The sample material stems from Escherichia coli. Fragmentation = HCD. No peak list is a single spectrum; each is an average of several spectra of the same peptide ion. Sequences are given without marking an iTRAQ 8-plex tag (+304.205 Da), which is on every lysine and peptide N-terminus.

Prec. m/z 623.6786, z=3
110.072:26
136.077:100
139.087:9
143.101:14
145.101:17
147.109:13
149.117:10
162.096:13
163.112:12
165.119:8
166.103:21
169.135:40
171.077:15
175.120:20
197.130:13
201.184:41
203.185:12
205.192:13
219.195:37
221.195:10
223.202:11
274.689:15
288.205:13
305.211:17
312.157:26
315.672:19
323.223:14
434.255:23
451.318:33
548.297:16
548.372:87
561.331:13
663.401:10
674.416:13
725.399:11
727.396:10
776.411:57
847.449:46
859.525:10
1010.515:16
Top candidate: EGGIDAYPVDPK (secure, 99%)
Chemical formula: C70[13C]14H133N19[15N]2O26 | Calculated mass: 1868.0141 Da | Source protein: D-alanine--D-alanine ligase B (ddlB, P07862) | Residues: 32-43 | Taxon: Escherichia coli | Residues the ladder does not order: I4-D5, P8-V9
Peak assignments:
136.077	immonium Y
169.135	int(PV-CO)
197.130	int(PV)
274.689	y2++
305.211	whole tag
312.157	int(PVD)
434.255	b1+
451.318	y1+
548.297	b3+
548.372	y2+
663.401	y3+
776.411	b5+
847.449	b6+
859.525	y5+
1010.515	b7+